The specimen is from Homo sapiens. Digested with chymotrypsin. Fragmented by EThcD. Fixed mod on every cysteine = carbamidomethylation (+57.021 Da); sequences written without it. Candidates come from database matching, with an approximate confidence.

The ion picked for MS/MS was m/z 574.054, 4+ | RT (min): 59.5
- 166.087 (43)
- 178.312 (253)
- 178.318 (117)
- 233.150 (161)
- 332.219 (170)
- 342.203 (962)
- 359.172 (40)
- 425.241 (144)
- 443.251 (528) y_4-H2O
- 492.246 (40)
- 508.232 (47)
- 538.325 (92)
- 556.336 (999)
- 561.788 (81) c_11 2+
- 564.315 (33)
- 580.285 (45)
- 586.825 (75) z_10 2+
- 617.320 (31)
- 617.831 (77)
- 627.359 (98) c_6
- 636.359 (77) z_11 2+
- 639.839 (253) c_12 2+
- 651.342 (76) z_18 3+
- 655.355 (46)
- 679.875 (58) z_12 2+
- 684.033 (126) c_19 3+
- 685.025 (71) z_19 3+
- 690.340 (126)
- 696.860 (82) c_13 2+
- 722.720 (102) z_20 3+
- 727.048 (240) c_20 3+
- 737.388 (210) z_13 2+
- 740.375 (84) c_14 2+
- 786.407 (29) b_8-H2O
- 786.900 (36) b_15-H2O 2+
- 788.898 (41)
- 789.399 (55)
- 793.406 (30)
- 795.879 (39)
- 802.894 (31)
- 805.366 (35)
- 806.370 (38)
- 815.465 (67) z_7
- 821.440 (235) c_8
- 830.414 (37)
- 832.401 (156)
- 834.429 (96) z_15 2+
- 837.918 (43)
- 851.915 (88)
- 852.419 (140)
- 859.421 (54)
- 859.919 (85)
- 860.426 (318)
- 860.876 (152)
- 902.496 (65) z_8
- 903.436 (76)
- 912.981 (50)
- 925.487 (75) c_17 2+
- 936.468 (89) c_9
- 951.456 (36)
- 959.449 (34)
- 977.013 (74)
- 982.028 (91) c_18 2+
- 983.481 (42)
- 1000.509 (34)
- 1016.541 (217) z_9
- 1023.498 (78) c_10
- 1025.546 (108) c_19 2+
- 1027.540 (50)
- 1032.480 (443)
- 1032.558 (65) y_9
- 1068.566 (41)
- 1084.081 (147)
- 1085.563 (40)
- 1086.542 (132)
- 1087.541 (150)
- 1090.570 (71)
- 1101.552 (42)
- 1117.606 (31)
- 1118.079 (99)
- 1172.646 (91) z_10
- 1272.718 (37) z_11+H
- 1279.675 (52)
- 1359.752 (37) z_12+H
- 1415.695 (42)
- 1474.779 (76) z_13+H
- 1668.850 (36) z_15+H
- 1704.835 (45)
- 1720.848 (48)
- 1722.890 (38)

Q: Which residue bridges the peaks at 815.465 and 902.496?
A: Peak-to-peak difference 87.031; matches serine (S), residue mass 87.032.

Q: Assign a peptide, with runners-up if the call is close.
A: (pyro)-QITAGRHGDSVRNSKIEISEL (99%)

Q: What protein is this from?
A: Keratin, type II cytoskeletal 1 (KRT1, P04264), residues 381 to 401.

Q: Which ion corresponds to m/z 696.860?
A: At m/z 696.860 the ion is c_13 2+, which denotes the first 13 residues (QITAGRHGDSVRN), charge 2+.

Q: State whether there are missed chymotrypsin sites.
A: No.

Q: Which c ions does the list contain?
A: c6, c8, c9, c10, c11, c12, c13, c14, c17, c18, c19 and c20.